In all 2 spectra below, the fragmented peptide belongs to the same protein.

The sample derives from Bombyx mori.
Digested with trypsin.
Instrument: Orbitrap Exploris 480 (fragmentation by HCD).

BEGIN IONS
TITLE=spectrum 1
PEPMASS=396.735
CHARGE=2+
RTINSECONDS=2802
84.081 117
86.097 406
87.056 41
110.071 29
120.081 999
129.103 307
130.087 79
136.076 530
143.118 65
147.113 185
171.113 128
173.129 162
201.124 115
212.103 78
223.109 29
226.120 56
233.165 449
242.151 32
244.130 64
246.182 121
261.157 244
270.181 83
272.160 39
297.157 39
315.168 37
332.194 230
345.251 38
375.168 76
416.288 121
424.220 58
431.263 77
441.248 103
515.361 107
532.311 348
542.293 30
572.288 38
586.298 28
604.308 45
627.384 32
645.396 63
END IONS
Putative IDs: {"FLTVANK": 0.99}
Labelled peaks:
- 147.113: y1
- 332.194: y3
- 431.263: y4
- 645.396: y6
- 261.157: b2
- 532.311: b5
- 129.103: y1-18
- 130.087: y1-17
- 244.130: y2-17
- 315.168: y3-17
- 627.384: y6-18
- 233.165: a2
- 143.118: VA-28 internal
- 171.113: VA internal
- 173.129: TV-28 internal
- 201.124: TV internal
- 272.160: TVA internal
- 84.081: immonium K-17
- 86.097: immonium L/I
- 87.056: immonium N
- 120.081: immonium F
Apparently also in the isolation window: KTPNYAVAVVK, 3+, precursor 397.24. Ions: y2 246.182, y3 345.251, y4 416.288, b4 441.248, b5 604.308

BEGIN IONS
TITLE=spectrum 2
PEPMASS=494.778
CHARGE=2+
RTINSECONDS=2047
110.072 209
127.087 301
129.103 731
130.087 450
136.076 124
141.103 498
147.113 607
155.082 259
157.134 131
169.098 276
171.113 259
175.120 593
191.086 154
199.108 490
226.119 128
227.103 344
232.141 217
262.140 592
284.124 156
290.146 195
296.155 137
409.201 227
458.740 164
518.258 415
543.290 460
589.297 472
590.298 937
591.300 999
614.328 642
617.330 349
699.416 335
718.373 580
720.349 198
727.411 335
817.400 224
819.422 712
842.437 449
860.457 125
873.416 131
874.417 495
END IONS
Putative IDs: {"TRLGDAIDK": 0.90}
Labelled peaks:
- 147.113: y1
- 262.140: y2
- 543.290: b5
- 614.328: b6
- 727.411: b7
- 842.437: b8
- 129.103: y1-18
- 130.087: y1-17
- 699.416: a7

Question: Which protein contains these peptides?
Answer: Chymotrypsin inhibitor CI-8A (Q967V9).

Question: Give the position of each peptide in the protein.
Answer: TRLGDAIDK (27-35), FLTVANK (109-115).

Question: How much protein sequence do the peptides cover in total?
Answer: 4% of the protein: 16 of 395 residues.